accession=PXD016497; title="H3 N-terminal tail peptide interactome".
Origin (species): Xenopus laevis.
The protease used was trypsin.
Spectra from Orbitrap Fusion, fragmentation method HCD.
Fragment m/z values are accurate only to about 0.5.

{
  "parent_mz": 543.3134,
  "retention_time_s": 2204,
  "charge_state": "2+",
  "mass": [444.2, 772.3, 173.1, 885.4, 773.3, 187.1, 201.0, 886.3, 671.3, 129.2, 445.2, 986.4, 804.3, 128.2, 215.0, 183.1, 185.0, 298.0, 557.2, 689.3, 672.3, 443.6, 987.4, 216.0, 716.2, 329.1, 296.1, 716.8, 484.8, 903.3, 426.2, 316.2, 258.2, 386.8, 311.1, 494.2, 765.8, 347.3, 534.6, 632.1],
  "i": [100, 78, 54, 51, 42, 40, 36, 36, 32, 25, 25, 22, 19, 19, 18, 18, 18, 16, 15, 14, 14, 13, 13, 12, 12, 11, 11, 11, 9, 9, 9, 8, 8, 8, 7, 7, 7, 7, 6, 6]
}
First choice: VTITNLPAEK, probability 99%
Modifications: none
Monoisotopic mass: 1084.6128 Da
Error: -0.5 ppm
Share of listed intensity explained: 70%
Neutral mass: 1084.612 Da
Labelled peaks: 173.1 a2, 183.1 b2-18, 201.0 b2, 296.1 b3-18, 329.1 y3-18, 386.8 y7(2+), 426.2 y4-18, 443.6 y8(2+), 444.2 y4, 445.2 y4 isotope, 484.8 y9-18(2+), 494.2 y9(2+), 557.2 y5, 671.3 y6, 672.3 y6 isotope, 772.3 y7, 773.3 y7 isotope, 885.4 y8, 886.3 y8 isotope, 986.4 y9, 987.4 y9 isotope